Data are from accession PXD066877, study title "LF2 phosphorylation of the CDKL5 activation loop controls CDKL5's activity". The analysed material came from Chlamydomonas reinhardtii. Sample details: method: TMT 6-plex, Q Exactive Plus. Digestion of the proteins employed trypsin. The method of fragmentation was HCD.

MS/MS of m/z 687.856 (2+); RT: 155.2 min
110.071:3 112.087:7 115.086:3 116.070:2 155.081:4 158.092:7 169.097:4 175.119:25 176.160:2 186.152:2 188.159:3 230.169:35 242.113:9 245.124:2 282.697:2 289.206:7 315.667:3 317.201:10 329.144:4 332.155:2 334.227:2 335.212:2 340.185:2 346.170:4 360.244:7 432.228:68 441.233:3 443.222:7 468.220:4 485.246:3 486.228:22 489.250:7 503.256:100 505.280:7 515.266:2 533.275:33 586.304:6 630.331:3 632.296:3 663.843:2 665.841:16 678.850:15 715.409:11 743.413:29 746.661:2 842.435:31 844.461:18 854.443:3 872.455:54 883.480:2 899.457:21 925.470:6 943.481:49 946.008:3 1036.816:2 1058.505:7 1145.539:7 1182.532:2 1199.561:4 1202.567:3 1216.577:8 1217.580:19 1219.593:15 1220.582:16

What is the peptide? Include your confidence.
1) [TMT6plex]-SDTPLEPGSSR 99%

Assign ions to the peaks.
175.119 [y1] | 503.256 [y5] | 632.296 [y6] | 842.435 [y8] | 943.481 [y9] | 1058.505 [y10] | 317.201 [b1] | 432.228 [b2] | 533.275 [b3] | 630.331 [b4] | 743.413 [b5] | 872.455 [b6] | 158.092 [y1-NH3] | 245.124 [y2-NH3] | 332.155 [y3-NH3] | 485.246 [y5-H2O] | 486.228 [y5-NH3] | 925.470 [y9-H2O] | 515.266 [b3-H2O] | 854.443 [b6-H2O] | 289.206 [a1] | 505.280 [a3] | 844.461 [a6] | 678.850 [precursor-H2O 2+] | 155.081 [internal PG] | 242.113 [internal PGS] | 329.144 [internal PGSS] | 340.185 [internal PLE] | 441.233 [internal TPLE] | 112.087 [imm R-NH3] | 230.169 [cleaved tag]

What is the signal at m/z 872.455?
It is b6 at m/z 872.455: the first 6 residues (SDTPLE), charge 1+.

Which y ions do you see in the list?
y1, y5, y6, y8, y9 and y10.

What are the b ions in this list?
b1, b2, b3, b4, b5 and b6.